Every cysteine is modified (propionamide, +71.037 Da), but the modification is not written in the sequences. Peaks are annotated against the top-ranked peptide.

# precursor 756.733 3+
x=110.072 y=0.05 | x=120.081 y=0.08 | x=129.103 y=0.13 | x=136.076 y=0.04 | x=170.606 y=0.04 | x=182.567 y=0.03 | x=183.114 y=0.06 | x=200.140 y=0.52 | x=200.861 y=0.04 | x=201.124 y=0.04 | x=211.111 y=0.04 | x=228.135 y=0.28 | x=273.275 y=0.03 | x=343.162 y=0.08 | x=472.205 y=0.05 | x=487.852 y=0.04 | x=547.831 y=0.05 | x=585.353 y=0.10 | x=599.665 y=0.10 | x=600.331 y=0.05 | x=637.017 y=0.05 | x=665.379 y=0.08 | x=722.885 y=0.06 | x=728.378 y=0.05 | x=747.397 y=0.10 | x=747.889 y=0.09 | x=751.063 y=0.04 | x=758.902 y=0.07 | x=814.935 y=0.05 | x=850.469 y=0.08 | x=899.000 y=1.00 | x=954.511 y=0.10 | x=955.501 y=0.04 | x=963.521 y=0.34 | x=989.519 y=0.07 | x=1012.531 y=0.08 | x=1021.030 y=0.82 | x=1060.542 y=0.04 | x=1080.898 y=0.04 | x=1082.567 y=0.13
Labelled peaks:
| m/z | ion |
|---|---|
| 585.353 | y5 |
| 989.519 | y9 |
| 1060.542 | y10 |
| 665.379 | y12^2+ |
| 722.885 | y13^2+ |
| 814.935 | y15^2+ |
| 850.469 | y16^2+ |
| 899.000 | y17^2+ |
| 963.521 | y18^2+ |
| 1021.030 | y19^2+ |
| 228.135 | b2 |
| 343.162 | b3 |
| 472.205 | b4 |
| 954.511 | y18-H2O^2+ |
| 1012.531 | y19-NH3^2+ |
| 211.111 | b2-NH3 |
| 200.140 | a2 |
| 751.063 | precursor-NH3^3+ |
| 120.081 | Imm-F |
First choice: NLDEPALADRLAGAFEPQKGR [99%]
Chemical formula: C98H158N30O32; Share of listed intensity explained: 75%; Bond coverage: 10 of 20; From protein: Diadenylate cyclase (dacA, A0A1M6E4L7); Position in protein: 243-263; Order taken from the database: N1-L2, L7-A8, R10-L11, G13-E16, P17-R21

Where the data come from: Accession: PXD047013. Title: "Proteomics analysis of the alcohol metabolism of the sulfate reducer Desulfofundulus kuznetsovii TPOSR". Sample organism: Desulfofundulus sp. TPOSR. Experimental condition: strain: TPOSR (DSM 110707); genome: GCF_011393055.1; material: cells; treatment: lactate (20 mM) as electron donor; time: mid-exponential phase. Peptides were generated by digestion with trypsin. Instrument: Orbitrap Exploris 480, HCD.